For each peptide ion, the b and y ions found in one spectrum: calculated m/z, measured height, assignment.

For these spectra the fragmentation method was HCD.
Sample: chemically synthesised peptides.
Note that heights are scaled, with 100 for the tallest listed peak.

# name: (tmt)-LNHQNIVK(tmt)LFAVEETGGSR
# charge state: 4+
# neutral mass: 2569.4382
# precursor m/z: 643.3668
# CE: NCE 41
idx	m/z	Rel. Int.	ion
1	1165.5848	9	y11
2	1052.5007	12	y10
3	1048.6101	2	b7
4	989.0519	2	y16²⁺
5	925.0227	8	y15²⁺
6	905.4323	21	y9
7	869.0324	5	b11²⁺
8	868.0012	10	y14²⁺
9	836.4576	6	b5
10	834.3952	17	y8
11	833.5139	5	b10²⁺
12	811.4592	22	y13²⁺
13	761.9250	19	y12²⁺
14	759.9797	3	b9²⁺
15	735.3268	30	y7
16	722.4147	7	b4
17	703.4376	7	b8²⁺
18	606.2842	32	y6
19	594.3561	65	b3
20	556.0117	3	b10³⁺
21	524.8087	3	b7²⁺
22	506.9889	13	b9³⁺
23	477.2416	37	y5
24	475.2745	15	b6²⁺
25	469.2942	26	b8³⁺
26	457.2972	100	b2
27	418.7325	78	b5²⁺
28	376.1939	19	y4
29	361.7110	66	b4²⁺
30	343.2543	25	b1
31	319.1725	5	y3
32	297.6817	35	b3²⁺
33	262.1510	2	y2
34	175.1190	18	y1
//

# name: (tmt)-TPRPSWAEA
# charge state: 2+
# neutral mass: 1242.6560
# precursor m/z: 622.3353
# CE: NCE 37
idx	m/z	Rel. Int.	ion
1	1154.6156	1	b8
2	1025.5730	6	b7
3	954.5359	4	b6
4	913.4526	53	y8
5	816.3999	2	y7
6	768.4565	3	b5
7	681.4245	1	b4
8	660.2988	15	y6
9	584.3718	12	b3
10	577.8114	100	b8²⁺
11	513.2901	31	b7²⁺
12	477.7716	16	b6²⁺
13	476.2140	3	y4
14	384.7319	14	b5²⁺
15	341.2159	3	b4²⁺
16	331.2179	66	b1
17	290.1347	7	y3
18	219.0975	9	y2
//

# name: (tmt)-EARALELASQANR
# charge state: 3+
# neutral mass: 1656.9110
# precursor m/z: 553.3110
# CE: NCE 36
idx	m/z	Rel. Int.	ion
1	1299.7128	1	y12
2	1298.7266	1	b10
3	1170.6680	5	b9
4	1083.6360	4	b8
5	1072.5746	16	y10
6	1012.5989	3	b7
7	1001.5374	13	y9
8	899.5148	6	b6
9	888.4534	28	y8
10	770.4722	2	b5
11	759.4108	59	y7
12	742.4069	41	b12²⁺
13	685.3855	35	b11²⁺
14	650.3600	100	y12²⁺
15	649.8669	55	b10²⁺
16	646.3267	72	y6
17	614.8415	2	y11²⁺
18	586.3510	26	b3
19	585.8376	39	b9²⁺
20	575.2896	53	y5
21	542.3217	46	b8²⁺
22	506.8031	27	b7²⁺
23	488.2576	15	y4
24	450.2610	62	b6²⁺
25	430.2499	8	b2
26	385.7397	8	b5²⁺
27	360.1990	16	y3
28	359.2128	21	b1
29	329.1977	7	b4²⁺
30	293.6791	38	b3²⁺
31	289.1619	7	y2
32	288.1484	3	y5²⁺
33	244.6324	1	y4²⁺
34	175.1190	65	y1
//

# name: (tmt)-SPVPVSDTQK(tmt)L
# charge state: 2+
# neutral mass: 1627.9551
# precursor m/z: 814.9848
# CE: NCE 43
idx	m/z	Rel. Int.	ion
1	1312.7673	4	y10
2	1215.7146	1	y9
3	1140.6099	2	b9
4	1116.6462	26	y8
5	1019.5934	3	y7
6	1012.5513	2	b8
7	920.5250	19	y6
8	911.5035	8	b7
9	833.4930	7	y5
10	796.4766	2	b6
11	718.4661	28	y4
12	709.4446	6	b5
13	617.4184	12	y3
14	610.3762	2	b4
15	558.8267	1	y8²⁺
16	513.3234	53	b3
17	489.3598	31	y2
18	414.2550	14	b2
19	317.2022	100	b1
//

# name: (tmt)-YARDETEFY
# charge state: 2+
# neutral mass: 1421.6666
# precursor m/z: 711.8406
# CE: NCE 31
idx	m/z	Rel. Int.	ion
1	1241.6000	7	b8
2	1094.5316	31	b7
3	1030.4476	14	y8
4	965.4890	3	b6
5	735.3987	7	b4
6	621.3036	59	b8²⁺
7	547.7694	100	b7²⁺
8	483.2481	11	b6²⁺
9	464.2707	4	b2
10	432.7243	20	b5²⁺
11	393.2336	7	b1
12	368.2030	35	b4²⁺
13	329.1496	27	y2
14	182.0812	21	y1
//

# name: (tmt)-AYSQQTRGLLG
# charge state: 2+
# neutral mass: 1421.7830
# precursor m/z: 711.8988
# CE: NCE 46
idx	m/z	Rel. Int.	ion
1	1122.5902	11	y10
2	959.5269	15	y9
3	908.4675	19	b6
4	807.4199	35	b5
5	679.3613	73	b4
6	616.3777	16	y6
7	551.3027	70	b3
8	515.3300	17	y5
9	464.2707	83	b2
10	302.2074	15	y3
11	301.2073	100	b1
12	189.1234	21	y2
//